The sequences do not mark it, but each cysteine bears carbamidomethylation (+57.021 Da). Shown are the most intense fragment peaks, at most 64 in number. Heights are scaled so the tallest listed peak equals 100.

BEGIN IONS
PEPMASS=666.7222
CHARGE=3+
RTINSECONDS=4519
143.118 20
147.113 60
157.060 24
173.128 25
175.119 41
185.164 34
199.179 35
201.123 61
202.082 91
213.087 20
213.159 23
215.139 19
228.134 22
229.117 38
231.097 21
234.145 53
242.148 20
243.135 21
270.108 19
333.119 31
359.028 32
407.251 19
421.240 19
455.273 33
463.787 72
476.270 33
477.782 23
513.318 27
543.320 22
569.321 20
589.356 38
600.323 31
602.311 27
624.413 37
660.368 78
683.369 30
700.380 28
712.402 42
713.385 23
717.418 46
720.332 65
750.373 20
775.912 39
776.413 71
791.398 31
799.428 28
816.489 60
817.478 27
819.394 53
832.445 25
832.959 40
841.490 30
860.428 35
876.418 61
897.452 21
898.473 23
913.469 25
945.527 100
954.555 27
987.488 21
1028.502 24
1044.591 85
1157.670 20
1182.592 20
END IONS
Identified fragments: 147.113 (y1), 234.145 (y2), 421.240 (b7++), 476.270 (y4), 477.782 (b8++), 589.356 (y5), 600.323 (b5), 700.380 (y6-NH3), 717.418 (y6), 816.489 (y7), 841.490 (b7), 945.527 (y8), 954.555 (b8), 1044.591 (y9), 1157.670 (y10)
ID: KLDDKQLLVEVQLLESK (99%)
Molecular formula: C89H156N22O29; Theoretical neutral mass: 1997.1409 Da; Share of listed intensity explained: 28%; Bonds covered: 10 of 16; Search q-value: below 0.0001; Protein: PCI domain-containing protein (A0A7M6UV03); Protein's organism: Nasonia vitripennis; Precursor neutral mass: 1997.145 Da; Order not fixed by the main ion series: K1-K5, Q6-L7, L14-E15

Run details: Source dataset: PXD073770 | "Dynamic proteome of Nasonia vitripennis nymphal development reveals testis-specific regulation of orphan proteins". The sample material stems from Nasonia vitripennis. The peptides result from digestion with trypsin. Data acquired on Q Exactive HF.